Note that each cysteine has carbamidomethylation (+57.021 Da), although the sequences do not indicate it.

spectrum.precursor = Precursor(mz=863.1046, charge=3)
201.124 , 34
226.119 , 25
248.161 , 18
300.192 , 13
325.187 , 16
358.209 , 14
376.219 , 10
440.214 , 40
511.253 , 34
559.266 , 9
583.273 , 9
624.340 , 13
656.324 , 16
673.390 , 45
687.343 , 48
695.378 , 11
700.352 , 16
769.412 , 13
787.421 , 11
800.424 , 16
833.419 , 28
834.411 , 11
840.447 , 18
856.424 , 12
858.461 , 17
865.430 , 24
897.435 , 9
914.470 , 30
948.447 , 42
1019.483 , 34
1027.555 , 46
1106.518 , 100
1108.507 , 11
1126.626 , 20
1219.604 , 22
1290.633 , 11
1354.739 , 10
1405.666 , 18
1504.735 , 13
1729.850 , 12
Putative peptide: SIVTSDALAPQVDAISADCPSLQTK
Estimated confidence: 99%
Intensity explained: 73%
From protein: Acyl-coenzyme A synthetase ACSM5, mitochondrial (Acsm5, Q8BGA8)
Position in protein: 164-188
Precursor neutral mass: 2586.292 Da
What each peak is:
201.124 , 34 "b_2"
226.119 , 25 "int. PQ"
248.161 , 18 "y_2"
300.192 , 13 "b_3"
325.187 , 16 "int. PQV"
358.209 , 14 "y_3-18"
376.219 , 10 "y_3"
440.214 , 40 "int. PQVD"
511.253 , 34 "int. PQVDA"
559.266 , 9 "unassigned"
583.273 , 9 "unassigned"
624.340 , 13 "int. PQVDAI"
656.324 , 16 "b_7-18"
673.390 , 45 "y_6"
687.343 , 48 "unassigned"
695.378 , 11 "unassigned"
700.352 , 16 "unassigned"
769.412 , 13 "b_8-18"
787.421 , 11 "b_8"
800.424 , 16 "unassigned"
833.419 , 28 "y_7"
834.411 , 11 "unassigned"
840.447 , 18 "b_9-18"
856.424 , 12 "y_16-18^2"
858.461 , 17 "b_9"
865.430 , 24 "y_16^2"
897.435 , 9 "unassigned"
914.470 , 30 "unassigned"
948.447 , 42 "y_8"
1019.483 , 34 "y_9"
1027.555 , 46 "unassigned"
1106.518 , 100 "y_10"
1108.507 , 11 "unassigned"
1126.626 , 20 "unassigned"
1219.604 , 22 "y_11"
1290.633 , 11 "y_12"
1354.739 , 10 "unassigned"
1405.666 , 18 "y_13"
1504.735 , 13 "y_14"
1729.850 , 12 "y_16"
Further peaks fit a co-eluting peptide: DGSIDLVINLPNNNTK (2+, m/z 863.95): y_6 687.343 | b_7 700.352 | y_7 800.424 | y_8 914.470 | y_9 1027.555 | y_10 1126.626 | y_12 1354.739

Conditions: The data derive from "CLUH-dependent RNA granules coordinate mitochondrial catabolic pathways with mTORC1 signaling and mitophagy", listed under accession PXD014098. The origin of the sample is Mus musculus. Recorded for this sample: material: primary hepatocytes; genotype: liver-specific Cluh knockout. The protease here was trypsin. Spectra were acquired by HCD fragmentation; the instrument was Q Exactive.